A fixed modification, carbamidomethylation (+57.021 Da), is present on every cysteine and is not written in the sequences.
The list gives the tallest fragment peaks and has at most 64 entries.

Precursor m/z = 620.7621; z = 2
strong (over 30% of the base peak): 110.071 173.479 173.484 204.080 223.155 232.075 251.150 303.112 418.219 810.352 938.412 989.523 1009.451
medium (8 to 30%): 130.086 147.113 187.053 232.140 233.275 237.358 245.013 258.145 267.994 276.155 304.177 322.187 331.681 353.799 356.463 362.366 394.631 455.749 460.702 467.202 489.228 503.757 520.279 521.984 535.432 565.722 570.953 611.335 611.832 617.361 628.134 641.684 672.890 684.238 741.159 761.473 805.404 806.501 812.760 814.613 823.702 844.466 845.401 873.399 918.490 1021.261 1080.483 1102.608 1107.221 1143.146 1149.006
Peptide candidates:
#1 CAAQNYDWGR: 0.99
Error: +0.4 ppm
Backbone bonds with an ion: 6 of 9
Protein: Mannose-6-phosphate isomerase (CHLRE_02g147650v5, A0A2K3E3M9)
Position in protein: 6-15
Species: Chlamydomonas reinhardtii
Measured neutral mass: 1239.510 Da
Ions assigned:
- 204.080: a(2)
- 232.075: b(2)
- 232.140: y(2)
- 303.112: b(3)
- 418.219: y(3)
- 460.702: y(7)-H2O(2+)
- 810.352: y(6)
- 938.412: y(7)
- 1009.451: y(8)
- 1080.483: y(9)
Likely co-fragmented peptide: HLALSTNNIEK [z=2] - y(1) 147.113, b(2) 251.150, y(2) 276.155, b(3) 322.187, y(7) 805.404, y(8) 918.490, y(9) 989.523, y(10) 1102.608

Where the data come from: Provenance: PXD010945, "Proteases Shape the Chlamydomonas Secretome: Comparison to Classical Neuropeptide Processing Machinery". The biological material was derived from Chlamydomonas reinhardtii. Sample conditions: material: soluble secretome of mating gametes; extract: SDS-PAGE gel slice, tryptic digest. Digest: trypsin. MS2 spectra: HCD, acquired on Orbitrap Fusion.